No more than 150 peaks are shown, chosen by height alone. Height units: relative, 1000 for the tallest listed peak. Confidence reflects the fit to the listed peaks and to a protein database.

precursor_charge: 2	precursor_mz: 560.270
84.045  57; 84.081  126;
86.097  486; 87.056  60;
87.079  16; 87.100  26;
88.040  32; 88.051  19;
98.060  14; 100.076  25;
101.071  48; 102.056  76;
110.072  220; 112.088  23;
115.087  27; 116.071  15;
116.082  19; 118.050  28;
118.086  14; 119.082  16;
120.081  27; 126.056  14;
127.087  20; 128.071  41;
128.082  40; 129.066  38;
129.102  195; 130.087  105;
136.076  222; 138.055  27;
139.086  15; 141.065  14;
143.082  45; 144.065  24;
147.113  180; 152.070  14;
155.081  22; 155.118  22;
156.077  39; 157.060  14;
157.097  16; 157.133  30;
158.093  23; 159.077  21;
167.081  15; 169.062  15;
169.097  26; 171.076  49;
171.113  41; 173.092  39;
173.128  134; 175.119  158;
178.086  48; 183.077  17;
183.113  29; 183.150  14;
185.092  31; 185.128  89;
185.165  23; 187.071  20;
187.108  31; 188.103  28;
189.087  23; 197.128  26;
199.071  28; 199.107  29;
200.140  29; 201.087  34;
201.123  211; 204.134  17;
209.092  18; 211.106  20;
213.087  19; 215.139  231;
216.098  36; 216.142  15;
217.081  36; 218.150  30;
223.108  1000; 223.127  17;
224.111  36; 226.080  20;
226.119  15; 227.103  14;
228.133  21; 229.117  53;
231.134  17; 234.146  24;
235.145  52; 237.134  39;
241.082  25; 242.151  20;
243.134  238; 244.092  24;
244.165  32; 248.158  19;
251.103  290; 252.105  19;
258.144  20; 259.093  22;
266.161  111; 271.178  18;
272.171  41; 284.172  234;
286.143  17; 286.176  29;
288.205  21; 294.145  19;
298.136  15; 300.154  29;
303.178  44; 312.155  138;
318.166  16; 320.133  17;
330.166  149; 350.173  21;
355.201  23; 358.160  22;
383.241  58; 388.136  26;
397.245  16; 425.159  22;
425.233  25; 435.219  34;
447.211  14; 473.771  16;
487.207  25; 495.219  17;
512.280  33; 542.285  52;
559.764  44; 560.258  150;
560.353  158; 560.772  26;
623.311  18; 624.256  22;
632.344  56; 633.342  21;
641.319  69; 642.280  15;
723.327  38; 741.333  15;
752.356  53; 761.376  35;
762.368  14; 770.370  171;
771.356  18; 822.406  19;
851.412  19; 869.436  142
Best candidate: SYVEEEVHK (firm, 99%)
Mods: none
Molecular formula: C49H74N12O18
Calculated monoisotopic mass: 1118.5244 Da
Matched intensity: 48%
Backbone bonds with an ion: 7 of 8
Observed mass: 1118.525 Da
Stretches of unproven order: S1-Y2
Peak labels: [(84.045, "E-H2O immonium"), (84.081, "K-NH3 immonium"), (102.056, "E immonium"), (110.072, "H immonium"), (129.102, "y1-H2O"), (130.087, "y1-NH3"), (136.076, "Y immonium"), (147.113, "y1"), (201.123, "VE-CO internal"), (211.106, "VE-H2O internal"), (223.108, "a2"), (224.111, "a2 isotope"), (229.117, "VE internal"), (237.134, "VH internal"), (241.082, "EE-H2O internal"), (251.103, "b2"), (252.105, "b2 isotope"), (259.093, "EE internal"), (266.161, "y2-H2O"), (284.172, "y2"), (312.155, "y5-H2O 2+"), (350.173, "b3"), (358.160, "VEE internal"), (383.241, "y3"), (388.136, "EEE internal"), (435.219, "y7 2+"), (487.207, "b8 2+"), (495.219, "EEVH internal"), (512.280, "y4"), (623.311, "y5-H2O"), (641.319, "y5"), (752.356, "y6-H2O"), (770.370, "y6"), (851.412, "y7-H2O"), (869.436, "y7")]

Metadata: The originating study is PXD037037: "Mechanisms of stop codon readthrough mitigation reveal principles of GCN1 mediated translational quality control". Species listed for the study: Caenorhabditis elegans and Homo sapiens. The peptides come from proteins digested with trypsin. Spectra from Q Exactive HF, fragmentation method HCD.